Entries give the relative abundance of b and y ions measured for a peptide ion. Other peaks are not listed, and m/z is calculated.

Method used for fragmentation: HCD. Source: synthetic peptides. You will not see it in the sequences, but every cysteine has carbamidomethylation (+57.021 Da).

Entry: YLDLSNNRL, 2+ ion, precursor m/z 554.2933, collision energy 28
944.516 (11%) "y8+"
831.432 (100%) "y7+"
716.405 (27%) "y6+"
603.321 (46%) "y5+"
516.289 (11%) "y4+"
505.266 (1%) "b4+"
472.762 (2%) "y8++"
402.246 (3%) "y3+"
392.182 (40%) "b3+"
358.706 (1%) "y6++"
288.203 (1%) "y2+"
277.155 (30%) "b2+"

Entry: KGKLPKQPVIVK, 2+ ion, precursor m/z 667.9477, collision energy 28
1188.783 (10%) "b11+"
1089.714 (40%) "b10+"
1021.677 (21%) "y9+"
976.630 (13%) "b9+"
908.593 (100%) "y8+"
780.509 (20%) "b7+"
603.900 (46%) "y11++"
594.895 (68%) "b11++"
575.390 (16%) "y10++"
555.386 (19%) "y5+"
545.361 (37%) "b10++"
488.819 (18%) "b9++"
427.303 (47%) "b4+"
359.265 (16%) "y3+"
314.219 (18%) "b3+"
246.181 (34%) "y2+"
186.124 (7%) "b2+"
147.113 (37%) "y1+"

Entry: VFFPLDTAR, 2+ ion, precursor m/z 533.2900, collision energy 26
966.504 (6%) "y8+"
820.424 (17%) "b7+"
819.436 (52%) "y7+"
672.367 (100%) "y6+"
575.315 (6%) "y5+"
483.756 (1%) "y8++"
462.231 (3%) "y4+"
410.222 (58%) "y7++"
394.213 (10%) "b3+"
347.204 (3%) "y3+"
336.687 (27%) "y6++"
247.144 (57%) "b2+"

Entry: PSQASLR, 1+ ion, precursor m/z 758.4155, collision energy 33
584.304 (19%) "b6+"
574.331 (20%) "y5+"
471.220 (37%) "b5+"
384.188 (59%) "b4+"
375.235 (13%) "y3+"
313.151 (69%) "b3+"
288.203 (9%) "y2+"
175.119 (100%) "y1+"

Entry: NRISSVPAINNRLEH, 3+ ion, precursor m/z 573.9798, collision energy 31
1063.564 (18%) "y9+"
966.512 (14%) "y8+"
938.542 (2%) "b9+"
895.474 (16%) "y7+"
825.458 (34%) "b8+"
782.931 (84%) "b14++"
782.390 (43%) "y6+"
718.410 (9%) "b13++"
668.852 (2%) "y12++"
668.347 (11%) "y5+"
661.868 (11%) "b12++"
657.368 (80%) "b6+"
558.299 (32%) "b5+"
554.305 (2%) "y4+"
532.286 (66%) "y9++"
483.759 (2%) "y8++"
448.241 (11%) "y7++"
413.233 (5%) "b8++"
391.699 (7%) "y6++"
377.714 (11%) "b7++"
329.188 (2%) "b6++"
285.119 (5%) "y2+"
156.077 (100%) "y1+"

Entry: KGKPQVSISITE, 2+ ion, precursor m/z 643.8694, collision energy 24
1158.636 (7%) "y11+"
1139.678 (7%) "b11+"
1038.631 (61%) "b10+"
973.520 (7%) "y9+"
925.547 (18%) "b9+"
838.515 (21%) "b8+"
725.430 (4%) "b7+"
649.340 (4%) "y6+"
638.398 (14%) "b6+"
570.343 (50%) "b11++"
539.330 (7%) "b5+"
519.819 (29%) "b10++"
463.277 (14%) "b9++"
449.224 (7%) "y4+"
419.761 (4%) "b8++"
362.192 (7%) "y3+"
314.219 (11%) "b3+"
249.108 (100%) "y2+"
148.060 (25%) "y1+"

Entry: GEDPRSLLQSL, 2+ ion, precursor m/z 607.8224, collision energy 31
1083.543 (10%) "b10+"
1028.573 (5%) "y9+"
996.511 (85%) "b9+"
913.547 (33%) "y8+"
868.452 (100%) "b8+"
755.368 (49%) "b7+"
642.284 (5%) "b6+"
555.252 (5%) "b5+"
542.275 (9%) "b10++"
498.759 (7%) "b9++"
434.730 (12%) "b8++"
378.188 (5%) "b7++"
347.193 (9%) "y3+"
302.098 (10%) "b3+"
219.134 (97%) "y2+"
187.071 (28%) "b2+"
132.102 (40%) "y1+"

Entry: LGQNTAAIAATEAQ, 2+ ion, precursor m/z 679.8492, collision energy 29
1212.622 (3%) "b13+"
1141.585 (2%) "b12+"
1012.542 (4%) "b11+"
911.495 (11%) "b10+"
840.457 (13%) "b9+"
774.399 (2%) "y8+"
769.420 (24%) "b8+"
703.362 (6%) "y7+"
656.336 (23%) "b7+"
590.278 (26%) "y6+"
585.299 (8%) "b6+"
519.241 (11%) "y5+"
514.262 (5%) "b5+"
448.204 (20%) "y4+"
413.214 (6%) "b4+"
347.156 (9%) "y3+"
299.171 (6%) "b3+"
218.114 (76%) "y2+"
171.113 (1%) "b2+"
147.076 (100%) "y1+"

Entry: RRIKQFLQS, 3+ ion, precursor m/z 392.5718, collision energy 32
829.516 (10%) "b6+"
682.447 (7%) "b5+"
535.833 (32%) "b8++"
471.803 (100%) "b7++"
426.294 (9%) "b3+"
415.261 (79%) "b6++"
341.727 (38%) "b5++"
277.698 (8%) "b4++"
234.108 (3%) "y2+"
157.108 (4%) "b2++"
106.050 (57%) "y1+"

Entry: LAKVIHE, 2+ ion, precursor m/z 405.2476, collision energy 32
696.404 (34%) "y6+"
662.435 (2%) "b6+"
625.367 (34%) "y5+"
525.376 (4%) "b5+"
497.272 (28%) "y4+"
412.292 (12%) "b4+"
398.203 (34%) "y3+"
348.706 (16%) "y6++"
331.721 (2%) "b6++"
313.223 (3%) "b3+"
313.187 (17%) "y5++"
285.119 (100%) "y2+"
185.128 (12%) "b2+"
148.060 (13%) "y1+"

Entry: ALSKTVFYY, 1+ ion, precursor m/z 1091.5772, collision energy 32
910.503 (18%) "b8+"
907.456 (8%) "y7+"
820.424 (11%) "y6+"
747.440 (41%) "b7+"
600.372 (57%) "b6+"
501.303 (100%) "b5+"
492.213 (3%) "y3+"
400.255 (40%) "b4+"
345.145 (12%) "y2+"
272.160 (25%) "b3+"
185.128 (28%) "b2+"